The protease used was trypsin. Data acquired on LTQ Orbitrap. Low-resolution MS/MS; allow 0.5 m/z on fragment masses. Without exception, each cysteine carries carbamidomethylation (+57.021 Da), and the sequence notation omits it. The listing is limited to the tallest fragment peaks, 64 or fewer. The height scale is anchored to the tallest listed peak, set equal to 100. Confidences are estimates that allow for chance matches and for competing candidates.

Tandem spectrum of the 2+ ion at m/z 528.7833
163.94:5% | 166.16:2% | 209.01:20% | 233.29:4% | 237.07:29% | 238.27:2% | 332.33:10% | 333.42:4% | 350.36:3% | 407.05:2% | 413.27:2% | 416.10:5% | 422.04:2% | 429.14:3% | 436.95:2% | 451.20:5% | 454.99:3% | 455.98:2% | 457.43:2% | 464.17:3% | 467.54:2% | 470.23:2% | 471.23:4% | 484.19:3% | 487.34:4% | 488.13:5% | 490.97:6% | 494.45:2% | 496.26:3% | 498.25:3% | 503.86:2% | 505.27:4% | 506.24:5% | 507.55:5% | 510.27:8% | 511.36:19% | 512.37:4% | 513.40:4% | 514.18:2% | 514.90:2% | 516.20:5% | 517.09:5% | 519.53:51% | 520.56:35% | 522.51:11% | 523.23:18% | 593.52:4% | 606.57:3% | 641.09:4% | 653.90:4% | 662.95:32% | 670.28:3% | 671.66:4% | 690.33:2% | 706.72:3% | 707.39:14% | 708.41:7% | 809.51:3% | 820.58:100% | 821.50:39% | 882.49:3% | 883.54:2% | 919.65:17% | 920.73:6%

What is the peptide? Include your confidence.
HVINAAFER (confidence 99%)

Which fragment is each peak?
522.51 = y4; 593.52 = y5; 707.39 = y6; 820.58 = y7; 919.65 = y8; 237.07 = b2; 350.36 = b3; 606.57 = b6; 882.49 = b8; 332.33 = b3-H2O; 209.01 = a2; 519.53 = p-H2O(2+); 708.41 = y6 iso1; 821.50 = y7 iso1; 920.73 = y8 iso1

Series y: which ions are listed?
y4, y5, y6, y7 and y8.